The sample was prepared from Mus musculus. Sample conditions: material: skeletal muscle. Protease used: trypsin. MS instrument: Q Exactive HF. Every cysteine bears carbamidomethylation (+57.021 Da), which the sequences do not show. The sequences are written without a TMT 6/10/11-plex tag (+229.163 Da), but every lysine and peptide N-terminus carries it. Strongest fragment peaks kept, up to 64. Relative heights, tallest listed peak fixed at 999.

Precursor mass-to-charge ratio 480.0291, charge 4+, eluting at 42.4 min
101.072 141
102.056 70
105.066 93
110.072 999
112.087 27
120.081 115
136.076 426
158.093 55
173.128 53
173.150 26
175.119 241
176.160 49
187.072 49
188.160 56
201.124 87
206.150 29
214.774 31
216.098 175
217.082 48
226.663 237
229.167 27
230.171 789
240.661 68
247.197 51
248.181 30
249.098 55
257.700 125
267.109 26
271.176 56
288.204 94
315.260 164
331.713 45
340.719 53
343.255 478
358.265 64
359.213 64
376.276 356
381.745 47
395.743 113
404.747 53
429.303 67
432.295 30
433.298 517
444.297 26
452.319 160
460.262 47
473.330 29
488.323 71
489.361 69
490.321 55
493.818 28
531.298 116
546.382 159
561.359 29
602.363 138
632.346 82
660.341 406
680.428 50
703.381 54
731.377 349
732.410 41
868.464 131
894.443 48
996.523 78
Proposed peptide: LHISQLQHENSILR
Confidence: secure
Mods: only the fixed ones; Formula: C81[13C]4H142N25[15N]O24; Calculated monoisotopic mass: 1916.0795 Da; Precursor mass error: +4.1 ppm; Matched intensity: 48%; Cleavages seen: 10 of 13; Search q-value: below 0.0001; Stretches of unproven order: I3-S4, H8-E9, S11-I12
Ions assigned: imm. H 110.07; cleaved tag 230.17; b1+ 343.26; y1+ 175.12; a1+ 315.26; a2+ 452.32; imm. Q 101.07; y5+ 602.36; y7+ 868.46; b5-H2O++ 395.74; y2+ 288.20; y8+ 996.52; y4+ 488.32; imm. E 102.06; b2++ 240.66; y2-NH3+ 271.18; y1-NH3+ 158.09; b4++ 340.72; b5++ 404.75; b4+ 680.43; b4-H2O++ 331.71; imm. R-NH3 112.09
Likely also present: ETAEAYLGK/3 at m/z 480.61, with y1+ 376.28; y2+ 433.30; b2+ 460.26; b3+ 531.30; y3+ 546.38; b4+ 660.34; b5+ 731.38; b6+ 894.44